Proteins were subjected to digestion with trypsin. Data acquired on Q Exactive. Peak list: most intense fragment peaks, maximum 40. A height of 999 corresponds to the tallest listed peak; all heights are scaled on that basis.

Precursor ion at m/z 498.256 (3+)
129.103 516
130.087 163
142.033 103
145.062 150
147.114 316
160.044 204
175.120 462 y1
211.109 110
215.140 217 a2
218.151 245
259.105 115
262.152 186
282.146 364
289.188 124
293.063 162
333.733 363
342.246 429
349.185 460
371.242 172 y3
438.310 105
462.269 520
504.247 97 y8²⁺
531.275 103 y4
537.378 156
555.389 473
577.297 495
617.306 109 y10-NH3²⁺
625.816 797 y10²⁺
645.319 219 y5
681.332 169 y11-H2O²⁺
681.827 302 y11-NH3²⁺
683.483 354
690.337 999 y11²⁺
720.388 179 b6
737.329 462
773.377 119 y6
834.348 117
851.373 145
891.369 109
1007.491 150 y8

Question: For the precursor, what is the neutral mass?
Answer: Neutral mass = 3 × (m/z − 1.00728) = 1491.746 Da.

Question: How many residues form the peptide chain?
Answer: 12 residues in total.

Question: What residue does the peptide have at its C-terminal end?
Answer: Residue: arginine (R).

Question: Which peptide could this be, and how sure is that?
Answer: IESRPHQNC(+57.02)PVR (99%)

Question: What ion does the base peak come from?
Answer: At m/z 690.337: y11²⁺, corresponding to the last 11 residues (ESRPHQNCPVR), charge 2+.

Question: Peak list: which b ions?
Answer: b6.